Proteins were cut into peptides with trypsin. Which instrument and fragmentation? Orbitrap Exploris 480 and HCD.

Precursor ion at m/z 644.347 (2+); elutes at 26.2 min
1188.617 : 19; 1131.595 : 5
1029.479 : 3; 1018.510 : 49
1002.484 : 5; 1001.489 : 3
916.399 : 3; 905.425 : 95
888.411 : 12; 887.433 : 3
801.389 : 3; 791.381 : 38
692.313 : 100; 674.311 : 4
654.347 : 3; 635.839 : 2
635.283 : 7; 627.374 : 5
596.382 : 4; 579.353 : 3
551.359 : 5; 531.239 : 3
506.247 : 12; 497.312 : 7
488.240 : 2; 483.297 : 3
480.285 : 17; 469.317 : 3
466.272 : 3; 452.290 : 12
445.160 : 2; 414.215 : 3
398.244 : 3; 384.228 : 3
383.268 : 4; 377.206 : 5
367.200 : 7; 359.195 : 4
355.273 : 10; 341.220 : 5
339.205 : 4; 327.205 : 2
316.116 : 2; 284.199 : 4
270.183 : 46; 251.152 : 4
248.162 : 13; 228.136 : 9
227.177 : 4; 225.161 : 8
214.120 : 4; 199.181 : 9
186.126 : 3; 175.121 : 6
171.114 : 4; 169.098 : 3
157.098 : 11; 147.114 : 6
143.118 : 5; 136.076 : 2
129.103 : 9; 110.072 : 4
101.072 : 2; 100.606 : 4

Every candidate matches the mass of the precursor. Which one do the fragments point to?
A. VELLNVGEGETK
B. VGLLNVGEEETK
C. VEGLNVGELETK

The answer is B. Matched b and y ion counts: 4 for A, 15 for B and 4 for C.

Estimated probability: 99%
Annotation: 129.103 [a(2)], 143.118 [int GL-28], 147.114 [y(1)], 157.098 [b(2)], 171.114 [int GL], 186.126 [int NV-28], 199.181 [int LL-28], 214.120 [int NV], 227.177 [int LL], 228.136 [int LN], 248.162 [y(2)], 270.183 [b(3)], 284.199 [int GLL], 316.116 [int GEE], 327.205 [int LNV], 341.220 [int LLN], 355.273 [a(4)], 359.195 [y(3)-18], 377.206 [y(3)], 383.268 [b(4)], 384.228 [int LNVG], 398.244 [int GLLN], 445.160 [int GEEE], 469.317 [a(5)], 480.285 [b(5)-17], 488.240 [y(4)-18], 497.312 [b(5)], 506.247 [y(4)], 579.353 [b(6)-17], 596.382 [b(6)], 635.839 [precursor-17^2], 692.313 [y(6)], 791.381 [y(7)], 905.425 [y(8)], 1001.489 [y(9)-17], 1018.510 [y(9)], 1131.595 [y(10)], 1188.617 [y(11)]